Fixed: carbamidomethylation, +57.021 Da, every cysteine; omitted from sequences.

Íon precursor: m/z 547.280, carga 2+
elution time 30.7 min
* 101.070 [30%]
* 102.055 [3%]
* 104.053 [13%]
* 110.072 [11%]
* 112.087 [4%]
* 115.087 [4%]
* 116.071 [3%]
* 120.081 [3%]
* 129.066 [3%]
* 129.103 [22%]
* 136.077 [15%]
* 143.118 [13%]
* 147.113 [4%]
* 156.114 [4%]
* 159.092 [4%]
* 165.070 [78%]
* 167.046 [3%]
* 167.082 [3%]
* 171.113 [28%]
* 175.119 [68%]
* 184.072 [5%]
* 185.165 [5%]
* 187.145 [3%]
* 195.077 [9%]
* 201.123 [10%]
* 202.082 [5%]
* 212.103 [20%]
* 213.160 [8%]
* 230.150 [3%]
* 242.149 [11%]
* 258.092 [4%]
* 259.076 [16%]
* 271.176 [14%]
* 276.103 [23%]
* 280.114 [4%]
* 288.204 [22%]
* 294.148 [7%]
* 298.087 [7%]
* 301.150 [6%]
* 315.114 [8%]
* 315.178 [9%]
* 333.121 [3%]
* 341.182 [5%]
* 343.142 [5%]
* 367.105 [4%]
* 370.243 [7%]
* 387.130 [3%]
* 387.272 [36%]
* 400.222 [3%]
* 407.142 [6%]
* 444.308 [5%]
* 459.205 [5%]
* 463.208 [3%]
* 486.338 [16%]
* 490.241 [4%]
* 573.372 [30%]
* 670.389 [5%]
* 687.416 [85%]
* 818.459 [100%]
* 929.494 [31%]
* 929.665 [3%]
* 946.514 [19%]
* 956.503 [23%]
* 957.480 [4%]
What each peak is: 175.119 -> y1 +R, 288.204 -> y2 +I, 387.272 -> y3 +V, 486.338 -> y4 +V, 573.372 -> y5 +S, 687.416 -> y6 +N, 818.459 -> y7 +M, 946.514 -> y8 +Q, 276.103 -> b2 +M(ox)Q, 407.142 -> b3 +M, 271.176 -> y2-NH3, 370.243 -> y3-NH3, 670.389 -> y6-NH3, 929.494 -> y8-NH3, 212.103 -> b2-CH4SO, 258.092 -> b2-H2O, 259.076 -> b2-NH3, 343.142 -> b3-CH4SO, 184.072 -> int(NS-H2O), 185.165 -> int(VI-CO), 202.082 -> int(NS), 213.160 -> int(VI), 301.150 -> int(NSV), 315.114 -> int(MNS-H2O), 333.121 -> int(MNS), 400.222 -> int(NSVV), 101.070 -> immonium Q, 104.053 -> immonium M, 112.087 -> immonium R-NH3
Putative peptide: M(ox)QMNSVVIR (99%)
PTMs: oxidation on M1; Elemental formula: C44H80N14O14S2; Monoisotopic mass: 1092.5420 Da; Intensity explained: 65%; Protein match: VOC domain-containing protein (HMPREF9195_01523, A0AA87NQT1); Residues the ladder does not order: none

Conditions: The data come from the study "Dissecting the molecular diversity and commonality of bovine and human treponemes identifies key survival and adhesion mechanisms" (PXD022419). Comparative genomics of bovine digital dermatitis treponemes, human treponemes and a bovine gastrointestinal treponeme, supported by shotgun proteomics of the sequenced strains grown in routine culture. Proteomes were used to confirm expression of genes unique to bovine strains, such as the phosphate utilisation cluster and the mannuronic acid sugar pathway. Recorded for this sample: material: cell pellet. The proteins had been digested by trypsin. Instrument: Q Exactive.